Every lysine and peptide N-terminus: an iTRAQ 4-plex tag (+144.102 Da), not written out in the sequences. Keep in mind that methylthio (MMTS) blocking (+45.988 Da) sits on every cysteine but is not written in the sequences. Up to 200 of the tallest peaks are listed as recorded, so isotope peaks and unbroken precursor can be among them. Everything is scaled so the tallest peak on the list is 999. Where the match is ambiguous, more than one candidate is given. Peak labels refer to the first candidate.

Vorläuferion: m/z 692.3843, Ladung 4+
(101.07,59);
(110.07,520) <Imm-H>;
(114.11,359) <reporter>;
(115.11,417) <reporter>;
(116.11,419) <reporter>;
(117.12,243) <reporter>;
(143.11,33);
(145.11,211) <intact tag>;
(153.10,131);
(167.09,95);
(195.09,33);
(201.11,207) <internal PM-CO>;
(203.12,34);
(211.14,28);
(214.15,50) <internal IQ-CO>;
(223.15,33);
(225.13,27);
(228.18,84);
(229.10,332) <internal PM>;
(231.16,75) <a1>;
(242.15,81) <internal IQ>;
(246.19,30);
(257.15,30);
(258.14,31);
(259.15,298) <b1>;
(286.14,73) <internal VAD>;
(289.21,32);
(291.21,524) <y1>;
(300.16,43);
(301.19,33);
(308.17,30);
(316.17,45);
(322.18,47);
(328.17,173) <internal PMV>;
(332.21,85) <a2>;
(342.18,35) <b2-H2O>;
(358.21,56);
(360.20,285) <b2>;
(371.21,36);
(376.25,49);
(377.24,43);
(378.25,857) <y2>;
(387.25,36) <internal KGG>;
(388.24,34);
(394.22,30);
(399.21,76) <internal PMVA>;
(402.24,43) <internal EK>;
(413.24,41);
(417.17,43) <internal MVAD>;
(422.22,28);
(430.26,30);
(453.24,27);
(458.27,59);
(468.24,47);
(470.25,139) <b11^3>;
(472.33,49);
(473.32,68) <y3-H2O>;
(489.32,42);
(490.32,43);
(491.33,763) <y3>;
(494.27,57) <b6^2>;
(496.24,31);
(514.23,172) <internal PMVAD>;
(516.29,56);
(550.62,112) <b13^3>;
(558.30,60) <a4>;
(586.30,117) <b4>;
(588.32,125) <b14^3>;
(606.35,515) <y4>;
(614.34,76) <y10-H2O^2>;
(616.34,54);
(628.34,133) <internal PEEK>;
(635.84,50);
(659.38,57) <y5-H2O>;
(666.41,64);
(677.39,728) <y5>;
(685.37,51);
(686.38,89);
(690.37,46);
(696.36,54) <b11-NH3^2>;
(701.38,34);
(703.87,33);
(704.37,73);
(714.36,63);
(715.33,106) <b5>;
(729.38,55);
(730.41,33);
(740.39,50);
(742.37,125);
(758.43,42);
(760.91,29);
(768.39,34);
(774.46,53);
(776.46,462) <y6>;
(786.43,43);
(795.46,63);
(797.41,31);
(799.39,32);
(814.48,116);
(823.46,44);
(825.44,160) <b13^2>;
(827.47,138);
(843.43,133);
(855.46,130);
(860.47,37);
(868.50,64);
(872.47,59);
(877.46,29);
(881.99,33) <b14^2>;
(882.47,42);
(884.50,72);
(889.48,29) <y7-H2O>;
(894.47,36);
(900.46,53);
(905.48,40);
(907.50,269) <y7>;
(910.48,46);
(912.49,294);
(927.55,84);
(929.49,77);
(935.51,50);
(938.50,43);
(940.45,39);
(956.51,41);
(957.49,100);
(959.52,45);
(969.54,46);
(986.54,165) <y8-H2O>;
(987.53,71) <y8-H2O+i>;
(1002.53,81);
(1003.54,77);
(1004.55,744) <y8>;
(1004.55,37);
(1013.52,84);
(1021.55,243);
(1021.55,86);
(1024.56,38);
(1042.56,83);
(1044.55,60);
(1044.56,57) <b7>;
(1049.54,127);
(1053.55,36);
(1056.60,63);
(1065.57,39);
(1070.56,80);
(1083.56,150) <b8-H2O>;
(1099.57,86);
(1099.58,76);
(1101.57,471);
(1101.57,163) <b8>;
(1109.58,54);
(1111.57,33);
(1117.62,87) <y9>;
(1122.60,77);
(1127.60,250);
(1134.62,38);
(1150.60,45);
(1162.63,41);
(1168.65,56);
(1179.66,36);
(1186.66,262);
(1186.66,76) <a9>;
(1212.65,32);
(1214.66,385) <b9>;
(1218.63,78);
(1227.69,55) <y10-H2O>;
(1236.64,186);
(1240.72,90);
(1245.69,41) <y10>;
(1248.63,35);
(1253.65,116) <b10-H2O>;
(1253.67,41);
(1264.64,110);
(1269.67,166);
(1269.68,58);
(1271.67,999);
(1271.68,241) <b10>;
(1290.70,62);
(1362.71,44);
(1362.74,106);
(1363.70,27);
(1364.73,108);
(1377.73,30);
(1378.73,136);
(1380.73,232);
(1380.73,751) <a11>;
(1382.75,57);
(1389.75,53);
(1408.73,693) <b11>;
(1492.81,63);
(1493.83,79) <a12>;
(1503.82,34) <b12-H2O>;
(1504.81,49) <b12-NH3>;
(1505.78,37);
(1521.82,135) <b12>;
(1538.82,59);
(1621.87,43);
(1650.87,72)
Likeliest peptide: NTPEEKGGIGHIQLPMVADLSK [99%]
Modified residues: only the fixed ones; Precursor error: -1.1 ppm; Backbone bonds with an ion: 20 of 21; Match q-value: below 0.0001; From protein: Thioredoxin peroxidase (DN052_02080, A0A2W1KHJ0); Residues: 88-109; Precursor neutral mass: 2765.508 Da; Stretches of unproven order: P3-E4
Looks chimeric with: IAELGEQLIVR (2+), giving b3 458.27, y7 814.48, y8 927.55, y9 1056.60

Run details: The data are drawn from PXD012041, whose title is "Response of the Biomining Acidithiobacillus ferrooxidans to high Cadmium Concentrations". The origin of the sample is Acidithiobacillus ferrooxidans ATCC 53993. Cleaved with trypsin. Acquisition instrument: TripleTOF 5600.